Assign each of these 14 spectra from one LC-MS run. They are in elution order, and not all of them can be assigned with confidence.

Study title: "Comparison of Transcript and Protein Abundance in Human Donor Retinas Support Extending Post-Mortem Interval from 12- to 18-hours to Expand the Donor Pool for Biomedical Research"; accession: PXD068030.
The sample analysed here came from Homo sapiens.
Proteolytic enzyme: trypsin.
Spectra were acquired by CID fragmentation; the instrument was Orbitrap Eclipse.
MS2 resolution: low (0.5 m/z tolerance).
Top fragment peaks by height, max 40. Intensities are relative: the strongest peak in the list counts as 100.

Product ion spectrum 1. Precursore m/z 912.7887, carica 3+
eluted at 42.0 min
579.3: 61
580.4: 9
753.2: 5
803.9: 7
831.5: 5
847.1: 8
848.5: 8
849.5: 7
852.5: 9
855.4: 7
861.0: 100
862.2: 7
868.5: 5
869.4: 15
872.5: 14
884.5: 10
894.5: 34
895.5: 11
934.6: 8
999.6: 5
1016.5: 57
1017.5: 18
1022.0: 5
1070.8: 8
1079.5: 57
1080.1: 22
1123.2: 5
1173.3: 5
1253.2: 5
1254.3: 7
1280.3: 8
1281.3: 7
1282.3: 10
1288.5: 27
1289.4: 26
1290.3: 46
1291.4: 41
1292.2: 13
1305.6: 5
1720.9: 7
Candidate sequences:
  [TMTpro]-SC[Carbamidomethyl]STEFNTGK[TMTpro]PPQDSPYGR	0.99
Organism: Homo sapiens
Measured neutral mass: 2735.344 Da
Fragment assignments: 579.3 (y5) | 803.9 (y12²⁺) | 934.6 (y14²⁺) | 1173.3 (y18²⁺) | 869.4 (b5) | 1288.5 (b9) | 1022.0 (b13²⁺) | 1079.5 (b14²⁺) | 1123.2 (b15²⁺) | 1253.2 (b17²⁺) | 1070.8 (b14-H2O²⁺) | 861.0 (y13²⁺ or b10²⁺) | 1016.5 (y9 or b6) | 580.4 (y5 iso1) | 1289.4 (b9 iso1)

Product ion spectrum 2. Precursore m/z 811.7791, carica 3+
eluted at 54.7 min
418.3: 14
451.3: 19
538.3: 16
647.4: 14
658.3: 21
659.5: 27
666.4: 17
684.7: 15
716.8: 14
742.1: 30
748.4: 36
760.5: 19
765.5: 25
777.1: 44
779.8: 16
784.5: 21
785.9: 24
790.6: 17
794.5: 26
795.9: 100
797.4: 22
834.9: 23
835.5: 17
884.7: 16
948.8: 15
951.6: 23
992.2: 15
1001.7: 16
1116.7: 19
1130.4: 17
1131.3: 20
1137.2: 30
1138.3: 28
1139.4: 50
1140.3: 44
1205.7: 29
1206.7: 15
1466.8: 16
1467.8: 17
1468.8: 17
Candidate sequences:
  [TMTpro]-SAALLLQN[Deamidated]DHNADVQSK[TMTpro]	0.85
  [TMTpro]-SAALLLQNDHN[Deamidated]ADVQSK[TMTpro]	0.10
Organism: Homo sapiens
Measured neutral mass: 2432.315 Da
Fragment assignments, taking the likeliest candidate: 451.3 (y1) | 538.3 (y2) | 666.4 (y3) | 765.5 (y4) | 951.6 (y6) | 659.5 (y9²⁺) | 716.8 (y10²⁺) | 647.4 (b4) | 760.5 (b5) | 1001.7 (b7) | 1116.7 (b8) | 742.1 (b11²⁺) | 834.9 (b13²⁺) | 884.7 (b14²⁺) | 948.8 (b15²⁺) | 992.2 (b16²⁺)

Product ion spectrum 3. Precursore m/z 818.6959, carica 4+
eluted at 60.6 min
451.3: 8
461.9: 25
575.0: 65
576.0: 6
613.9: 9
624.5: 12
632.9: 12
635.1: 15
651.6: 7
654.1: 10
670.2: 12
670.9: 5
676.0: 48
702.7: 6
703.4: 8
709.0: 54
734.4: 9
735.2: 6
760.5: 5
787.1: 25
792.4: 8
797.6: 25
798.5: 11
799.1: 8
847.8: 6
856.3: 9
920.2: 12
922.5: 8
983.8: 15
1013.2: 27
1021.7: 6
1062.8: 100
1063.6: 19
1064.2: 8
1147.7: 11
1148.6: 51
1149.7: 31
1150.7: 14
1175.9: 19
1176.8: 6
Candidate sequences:
  [TMTpro]-VLRPQVTAVAQQN[Deamidated]QGEVPEPQDMK[TMTpro]	0.55
  [TMTpro]-VLRPQVTAVAQQ[Deamidated]NQGEVPEPQDMK[TMTpro]	0.10
  [TMTpro]-VLRPQVTAVAQQNQ[Deamidated]GEVPEPQDMK[TMTpro]	0.05
  [TMTpro]-VLRPQVTAVAQ[Deamidated]QNQGEVPEPQDMK[TMTpro]	0.05
Measured neutral mass: 3270.754 Da
Fragment assignments, taking the likeliest candidate: 451.3 (y1) | 922.5 (y5) | 461.9 (y5²⁺) | 1148.6 (y7) | 575.0 (y7²⁺) | 624.5 (y8²⁺) | 635.1 (b9²⁺) | 734.4 (b11²⁺) | 856.3 (b13²⁺) | 920.2 (b14²⁺) | 1013.2 (b16²⁺) | 1062.8 (b17²⁺) | 1175.9 (b19²⁺) | 1149.7 (y7 iso1)

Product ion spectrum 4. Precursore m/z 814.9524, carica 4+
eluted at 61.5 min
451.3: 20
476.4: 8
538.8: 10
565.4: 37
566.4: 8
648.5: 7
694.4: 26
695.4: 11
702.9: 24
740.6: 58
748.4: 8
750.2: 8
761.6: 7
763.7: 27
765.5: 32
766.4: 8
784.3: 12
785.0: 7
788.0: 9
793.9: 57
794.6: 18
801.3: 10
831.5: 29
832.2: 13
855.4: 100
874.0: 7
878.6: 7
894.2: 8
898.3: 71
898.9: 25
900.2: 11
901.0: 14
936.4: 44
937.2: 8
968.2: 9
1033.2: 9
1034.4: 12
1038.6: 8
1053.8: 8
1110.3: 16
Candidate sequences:
  [TMTpro]-K[TMTpro]VDK[TMTpro]N[Deamidated]DEAEYIC[Carbamidomethyl]IAENK[TMTpro]	0.90
Organism: Homo sapiens
Measured neutral mass: 3255.780 Da
Fragment assignments: 451.3 (y1) | 565.4 (y2) | 694.4 (y3) | 765.5 (y4) | 878.6 (y5) | 1038.6 (y6) | 476.4 (b3²⁺) | 750.2 (b5²⁺) | 648.5 (b9³⁺) | 1053.8 (b10²⁺) | 702.9 (b10³⁺) | 1110.3 (b11²⁺) | 740.6 (b11³⁺) | 793.9 (b12³⁺) | 831.5 (b13³⁺) | 855.4 (b14³⁺) | 898.3 (b15³⁺) | 936.4 (b16³⁺) | 748.4 (y4-NH3) | 566.4 (y2 iso1) | 695.4 (y3 iso1) | 766.4 (y4 iso1)

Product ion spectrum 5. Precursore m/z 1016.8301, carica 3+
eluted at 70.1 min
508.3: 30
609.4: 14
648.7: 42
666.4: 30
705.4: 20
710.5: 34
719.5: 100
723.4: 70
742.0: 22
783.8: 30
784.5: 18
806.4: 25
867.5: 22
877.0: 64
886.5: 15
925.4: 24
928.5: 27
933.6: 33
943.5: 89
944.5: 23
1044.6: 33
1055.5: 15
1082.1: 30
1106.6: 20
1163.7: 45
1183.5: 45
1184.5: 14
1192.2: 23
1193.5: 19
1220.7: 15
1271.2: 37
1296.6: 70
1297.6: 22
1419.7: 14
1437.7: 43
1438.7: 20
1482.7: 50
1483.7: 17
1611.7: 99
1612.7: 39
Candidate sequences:
  [TMTpro]-SLDSC[Carbamidomethyl]STQLGEEPFSYGYGGTGK[TMTpro]	0.99
Organism: Homo sapiens
Measured neutral mass: 3047.468 Da
Fragment assignments: 508.3 (y2) | 609.4 (y3) | 666.4 (y4) | 723.4 (y5) | 886.5 (y6) | 943.5 (y7) | 1106.6 (y8) | 1193.5 (y9) | 1437.7 (y11) | 719.5 (y11²⁺) | 783.8 (y12²⁺) | 877.0 (y14²⁺) | 933.6 (y15²⁺) | 867.5 (b5) | 1055.5 (b7) | 1183.5 (b8) | 1296.6 (b9) | 1482.7 (b11) | 742.0 (b11²⁺) | 1611.7 (b12) | 806.4 (b12²⁺) | 928.5 (b14²⁺) | 1082.1 (b17²⁺) | 1163.7 (b18²⁺) | 1192.2 (b19²⁺) | 1220.7 (b20²⁺) | 1271.2 (b21²⁺) | 705.4 (y5-H2O) | 1419.7 (y11-H2O) | 1044.6 (b16-H2O²⁺) | 925.4 (y7-H2O or y15-NH3²⁺) | 944.5 (y7 iso1) | 1184.5 (b8 iso1) | 1297.6 (b9 iso1) | 1438.7 (y11 iso1) | 1483.7 (b11 iso1) | 1612.7 (b12 iso1)

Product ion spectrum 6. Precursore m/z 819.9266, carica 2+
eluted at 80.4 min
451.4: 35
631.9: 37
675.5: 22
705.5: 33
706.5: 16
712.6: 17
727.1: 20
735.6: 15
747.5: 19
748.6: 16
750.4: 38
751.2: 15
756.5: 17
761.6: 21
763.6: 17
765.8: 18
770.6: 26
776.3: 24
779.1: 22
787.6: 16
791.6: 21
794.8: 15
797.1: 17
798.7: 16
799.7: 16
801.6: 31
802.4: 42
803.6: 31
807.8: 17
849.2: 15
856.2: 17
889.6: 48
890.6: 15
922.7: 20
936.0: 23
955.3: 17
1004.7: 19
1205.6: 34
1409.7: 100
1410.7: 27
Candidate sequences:
  [TMTpro]-DGVVTIGC[Carbamidomethyl]VGFPN	0.70
Measured neutral mass: 1637.839 Da
Fragment assignments: 750.4 (y7) | 675.5 (b4) | 776.3 (b5) | 889.6 (b6) | 1205.6 (b9) | 1409.7 (b11) | 751.2 (y7 iso1) | 890.6 (b6 iso1) | 1410.7 (b11 iso1)

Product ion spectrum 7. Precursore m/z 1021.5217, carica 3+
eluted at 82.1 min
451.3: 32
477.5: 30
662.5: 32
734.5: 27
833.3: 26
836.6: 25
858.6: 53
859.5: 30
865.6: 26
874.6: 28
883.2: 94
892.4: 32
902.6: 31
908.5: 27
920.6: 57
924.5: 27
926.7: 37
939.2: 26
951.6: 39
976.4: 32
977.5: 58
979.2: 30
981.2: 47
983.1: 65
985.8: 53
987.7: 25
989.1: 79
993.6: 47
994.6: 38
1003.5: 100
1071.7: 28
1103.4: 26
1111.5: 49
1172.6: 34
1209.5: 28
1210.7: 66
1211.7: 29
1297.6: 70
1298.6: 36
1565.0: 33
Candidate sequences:
  [TMTpro]-SMSEIVC[Carbamidomethyl]VSPPSSN[Deamidated]GLGPVPVSVSVDR at M+1	0.60
Measured neutral mass: 3061.543 Da (M+1 peak)
Fragment assignments: 662.5 (y6) | 858.6 (y8) | 883.2 (y18²⁺) | 926.7 (y19²⁺) | 951.6 (b6) | 1111.5 (b7) | 1210.7 (b8) | 1297.6 (b9) | 833.3 (b13²⁺) | 976.4 (y20²⁺ or b16²⁺) | 859.5 (y8 iso1) | 1211.7 (b8 iso1) | 1298.6 (b9 iso1)

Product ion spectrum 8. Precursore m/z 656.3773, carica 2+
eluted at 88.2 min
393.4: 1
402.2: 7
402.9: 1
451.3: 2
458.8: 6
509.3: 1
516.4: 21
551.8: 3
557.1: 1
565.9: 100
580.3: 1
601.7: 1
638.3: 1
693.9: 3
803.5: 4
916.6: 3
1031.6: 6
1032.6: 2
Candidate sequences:
  [TMTpro]-ALNSIIDVY	0.90
Organism: Homo sapiens
Measured neutral mass: 1310.740 Da
Fragment assignments: 803.5 (b5) | 916.6 (b6) | 1031.6 (b7) | 516.4 (b7²⁺) | 1032.6 (b7 iso1)

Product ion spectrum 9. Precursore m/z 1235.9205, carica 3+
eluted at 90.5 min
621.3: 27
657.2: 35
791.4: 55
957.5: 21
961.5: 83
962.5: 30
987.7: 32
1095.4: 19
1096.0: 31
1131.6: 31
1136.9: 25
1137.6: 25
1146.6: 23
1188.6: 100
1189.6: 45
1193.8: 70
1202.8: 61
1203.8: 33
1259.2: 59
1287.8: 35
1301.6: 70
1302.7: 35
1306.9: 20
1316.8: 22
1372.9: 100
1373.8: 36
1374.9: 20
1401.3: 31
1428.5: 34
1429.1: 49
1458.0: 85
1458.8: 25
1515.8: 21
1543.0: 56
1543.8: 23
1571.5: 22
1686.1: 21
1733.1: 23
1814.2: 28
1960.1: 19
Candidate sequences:
  [TMTpro]-GHTELDTAFM[Oxidation]YSDGQSETILGGLGLGLGGGDC[Carbamidomethyl]R at M+1	0.85
Organism: Homo sapiens
Measured neutral mass: 3704.740 Da (M+1 peak)
Fragment assignments: 621.3 (y6) | 791.4 (y8) | 961.5 (y10) | 1131.6 (y12) | 1188.6 (y13) | 1301.6 (y14) | 1515.8 (y16) | 957.5 (b6) | 987.7 (b15²⁺) | 1095.4 (b17²⁺) | 1202.8 (b19²⁺) | 1259.2 (b20²⁺) | 1287.8 (b21²⁺) | 1372.9 (b23²⁺) | 1401.3 (b24²⁺) | 1458.0 (b25²⁺) | 1543.0 (b27²⁺) | 1571.5 (b28²⁺) | 1686.1 (b31²⁺) | 1193.8 (b19-H2O²⁺) | 962.5 (y10 iso1) | 1189.6 (y13 iso1) | 1302.7 (y14 iso1)

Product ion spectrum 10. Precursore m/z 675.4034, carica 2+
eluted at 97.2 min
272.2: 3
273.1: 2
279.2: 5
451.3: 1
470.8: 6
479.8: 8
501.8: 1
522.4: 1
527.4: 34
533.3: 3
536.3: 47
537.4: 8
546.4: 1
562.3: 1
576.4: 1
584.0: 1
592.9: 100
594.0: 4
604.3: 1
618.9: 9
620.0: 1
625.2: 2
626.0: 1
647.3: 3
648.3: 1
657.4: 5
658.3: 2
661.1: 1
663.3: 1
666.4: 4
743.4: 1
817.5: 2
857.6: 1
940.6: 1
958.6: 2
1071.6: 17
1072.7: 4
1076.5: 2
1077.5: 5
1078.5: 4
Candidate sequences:
  [TMTpro]-EVPLNTIIF	0.90
Organism: Homo sapiens
Measured neutral mass: 1348.792 Da
Fragment assignments: 279.2 (y2) | 817.5 (y7) | 533.3 (b2) | 743.4 (b4) | 958.6 (b6) | 1071.6 (b7) | 666.4 (precursor-H2O²⁺) | 1072.7 (b7 iso1)

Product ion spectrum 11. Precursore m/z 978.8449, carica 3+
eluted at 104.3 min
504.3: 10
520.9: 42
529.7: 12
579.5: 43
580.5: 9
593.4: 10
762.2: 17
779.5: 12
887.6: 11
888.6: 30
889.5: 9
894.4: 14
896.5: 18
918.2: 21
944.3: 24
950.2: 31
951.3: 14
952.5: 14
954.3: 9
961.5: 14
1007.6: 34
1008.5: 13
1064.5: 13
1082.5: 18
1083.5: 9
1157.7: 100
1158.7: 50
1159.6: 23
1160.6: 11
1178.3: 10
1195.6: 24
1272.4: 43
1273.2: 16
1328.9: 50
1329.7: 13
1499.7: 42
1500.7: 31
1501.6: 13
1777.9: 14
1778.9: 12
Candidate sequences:
  [TMTpro]-AQPVEATGVPVDPSTVWYQNVLPY	0.60
Measured neutral mass: 2933.513 Da
Fragment assignments: 896.5 (y7) | 1082.5 (y8) | 1777.9 (y15) | 504.3 (b2) | 1157.7 (b9) | 579.5 (b9²⁺) | 1272.4 (b21²⁺) | 1328.9 (b22²⁺) | 1064.5 (y8-H2O) | 918.2 (b16-H2O²⁺) | 1083.5 (y8 iso1) | 1158.7 (b9 iso1) | 1778.9 (y15 iso1)

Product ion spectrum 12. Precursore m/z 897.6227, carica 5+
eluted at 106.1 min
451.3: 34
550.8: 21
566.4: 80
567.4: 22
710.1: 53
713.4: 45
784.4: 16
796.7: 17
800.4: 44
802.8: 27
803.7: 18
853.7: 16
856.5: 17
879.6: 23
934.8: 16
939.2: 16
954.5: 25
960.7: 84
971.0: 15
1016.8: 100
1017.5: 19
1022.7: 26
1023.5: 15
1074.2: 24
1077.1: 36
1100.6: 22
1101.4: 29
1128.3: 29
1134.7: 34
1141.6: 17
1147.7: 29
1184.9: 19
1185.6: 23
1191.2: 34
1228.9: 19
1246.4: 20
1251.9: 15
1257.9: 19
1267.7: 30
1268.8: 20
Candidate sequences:
  [TMTpro]-YQEDTC[Carbamidomethyl]YGDAGSAFAVHDLEEDTWYATGILSFDK[TMTpro] at M+1	0.90
Organism: Homo sapiens
Measured neutral mass: 4483.077 Da (M+1 peak)
Fragment assignments: 451.3 (y1) | 566.4 (y2) | 713.4 (y3) | 800.4 (y4) | 710.1 (y10²⁺) | 853.7 (y12²⁺) | 1016.8 (y25³⁺) | 1074.2 (y27³⁺) | 1128.3 (y28³⁺) | 1101.4 (b6) | 971.0 (b15²⁺) | 1267.7 (b20²⁺) | 567.4 (y2 iso1)

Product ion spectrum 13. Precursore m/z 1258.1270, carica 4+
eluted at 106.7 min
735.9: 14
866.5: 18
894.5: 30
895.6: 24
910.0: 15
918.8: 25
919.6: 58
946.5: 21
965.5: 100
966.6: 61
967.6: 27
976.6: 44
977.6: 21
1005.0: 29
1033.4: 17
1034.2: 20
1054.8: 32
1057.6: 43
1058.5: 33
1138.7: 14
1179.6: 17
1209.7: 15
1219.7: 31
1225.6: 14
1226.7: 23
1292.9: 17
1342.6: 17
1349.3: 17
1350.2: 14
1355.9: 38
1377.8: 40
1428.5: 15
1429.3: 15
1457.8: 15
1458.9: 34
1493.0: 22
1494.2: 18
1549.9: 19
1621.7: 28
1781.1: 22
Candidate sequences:
  [TMTpro]-NFATGAVPIAWQEEIIETGLFEELNDPNRPTGC[Carbamidomethyl]EEGNSSK[TMTpro] at M+1	0.85
Organism: Homo sapiens
Measured neutral mass: 5028.479 Da (M+1 peak)
Fragment assignments: 1054.8 (y7) | 976.6 (y15²⁺) | 1292.9 (y20²⁺) | 1349.3 (y21²⁺) | 1377.8 (y22²⁺) | 1428.5 (y23²⁺) | 1493.0 (y24²⁺) | 866.5 (b6) | 965.5 (b7) | 918.8 (y22³⁺ or y14²⁺) | 1033.4 (y25³⁺ or y16²⁺) | 966.6 (b7 iso1)

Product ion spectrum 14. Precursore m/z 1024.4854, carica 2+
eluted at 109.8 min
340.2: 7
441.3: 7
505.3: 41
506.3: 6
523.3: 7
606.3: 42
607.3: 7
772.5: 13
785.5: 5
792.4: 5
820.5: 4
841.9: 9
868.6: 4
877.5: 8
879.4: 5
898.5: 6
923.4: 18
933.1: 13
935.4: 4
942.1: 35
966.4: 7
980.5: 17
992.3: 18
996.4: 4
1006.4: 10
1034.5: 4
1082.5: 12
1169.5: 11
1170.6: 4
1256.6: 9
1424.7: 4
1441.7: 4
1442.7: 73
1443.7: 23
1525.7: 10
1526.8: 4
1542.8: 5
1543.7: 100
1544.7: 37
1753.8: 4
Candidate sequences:
  [TMTpro]-SMPEADFSSWTPLEF	0.99
Organism: Homo sapiens
Measured neutral mass: 2046.956 Da
Fragment assignments: 505.3 (y4) | 606.3 (y5) | 792.4 (y6) | 879.4 (y7) | 966.4 (y8) | 1525.7 (y13) | 523.3 (b2) | 820.5 (b5) | 935.4 (b6) | 1082.5 (b7) | 1169.5 (b8) | 1256.6 (b9) | 1442.7 (b10) | 1543.7 (b11) | 1753.8 (b13) | 1424.7 (b10-H2O) | 506.3 (y4 iso1) | 607.3 (y5 iso1) | 1170.6 (b8 iso1) | 1443.7 (b10 iso1) | 1526.8 (y13 iso1) | 1544.7 (b11 iso1)